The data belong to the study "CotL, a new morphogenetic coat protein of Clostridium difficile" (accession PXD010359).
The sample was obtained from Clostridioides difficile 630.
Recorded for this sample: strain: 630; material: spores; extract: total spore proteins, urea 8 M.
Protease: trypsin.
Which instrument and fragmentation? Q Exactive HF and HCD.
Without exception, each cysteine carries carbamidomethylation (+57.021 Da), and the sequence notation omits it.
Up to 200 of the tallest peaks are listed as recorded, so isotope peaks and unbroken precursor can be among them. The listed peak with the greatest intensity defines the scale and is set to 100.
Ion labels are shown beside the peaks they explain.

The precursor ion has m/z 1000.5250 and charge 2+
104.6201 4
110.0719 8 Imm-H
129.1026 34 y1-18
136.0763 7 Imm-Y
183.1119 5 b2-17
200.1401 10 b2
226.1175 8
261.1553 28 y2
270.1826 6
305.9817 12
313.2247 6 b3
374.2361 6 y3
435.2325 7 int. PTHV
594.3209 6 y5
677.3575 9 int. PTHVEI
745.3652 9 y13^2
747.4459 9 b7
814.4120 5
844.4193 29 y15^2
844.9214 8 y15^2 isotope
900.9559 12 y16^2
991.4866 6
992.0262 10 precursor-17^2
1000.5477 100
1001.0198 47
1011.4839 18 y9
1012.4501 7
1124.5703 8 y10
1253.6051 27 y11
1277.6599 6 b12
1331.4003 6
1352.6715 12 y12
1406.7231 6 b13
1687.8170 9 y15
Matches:
* AKLPTHVEISSNEYGLNK (99%)
Chemical formula: C88H142N24O29; Theoretical neutral mass: 1999.0375 Da; Precursor mass error: -1.0 ppm; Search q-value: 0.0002